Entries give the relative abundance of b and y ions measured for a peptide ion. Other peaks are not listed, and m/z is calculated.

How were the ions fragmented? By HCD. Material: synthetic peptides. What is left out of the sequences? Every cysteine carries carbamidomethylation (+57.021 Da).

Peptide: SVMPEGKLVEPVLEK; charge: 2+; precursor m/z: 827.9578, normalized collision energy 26
147.113 4 y1
187.108 15 b2
276.155 8 y2
318.148 4 b3
389.239 8 y3
585.361 19 y5
669.387 100 y12(2+)
714.403 8 y6
734.908 46 y13(2+)
813.472 8 y7
926.556 12 y8
1070.555 8 b10
1111.672 4 y10
1337.767 27 y12

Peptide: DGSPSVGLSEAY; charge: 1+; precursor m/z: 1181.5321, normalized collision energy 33
173.056 12 b2
182.081 49 y1
253.118 71 y2
260.088 88 b3
357.140 33 b4
382.161 18 y3
444.173 59 b5
469.193 31 y4
543.241 61 b6
600.262 100 b7
639.298 20 y6
713.346 75 b8
738.367 29 y7
800.378 20 b9
825.399 4 y8
922.452 94 y9
929.421 8 b10
1000.458 10 b11
1009.484 4 y10

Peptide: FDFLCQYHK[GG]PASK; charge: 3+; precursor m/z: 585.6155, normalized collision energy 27
147.113 2 y1
234.145 3 y2
263.103 29 b2
391.219 1 y6(2+)
402.235 13 y4
410.171 8 b3
472.751 1 y7(2+)
523.255 1 b4
536.780 3 y8(2+)
616.796 47 y9(2+)
644.373 7 y5
673.338 41 y10(2+)
746.872 100 y11(2+)
781.432 6 y6
804.385 66 y12(2+)
944.495 6 y7
1072.553 3 y8
1232.584 2 y9

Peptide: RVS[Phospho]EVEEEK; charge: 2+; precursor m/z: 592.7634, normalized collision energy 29
147.113 66 y1
256.177 22 b2
276.155 100 y2
405.198 30 y3
534.241 25 y4
552.218 9 b4
633.309 17 y5
651.286 31 b5
762.352 27 y6
780.329 51 b6
909.371 90 b7
929.350 12 y7
1038.414 64 b8

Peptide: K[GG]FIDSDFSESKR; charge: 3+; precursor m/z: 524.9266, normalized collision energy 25
175.119 12 y1
195.627 3 y3(2+)
303.664 20 y5(2+)
377.198 71 y6(2+)
390.214 13 b2
390.246 13 y3
478.228 34 y8(2+)
503.298 19 b3
535.741 38 y9(2+)
592.283 100 y10(2+)
606.321 59 y5
618.325 17 b4
665.817 41 y11(2+)
705.357 11 b5
753.389 18 y6
820.384 60 b6
955.448 7 y8
967.452 9 b7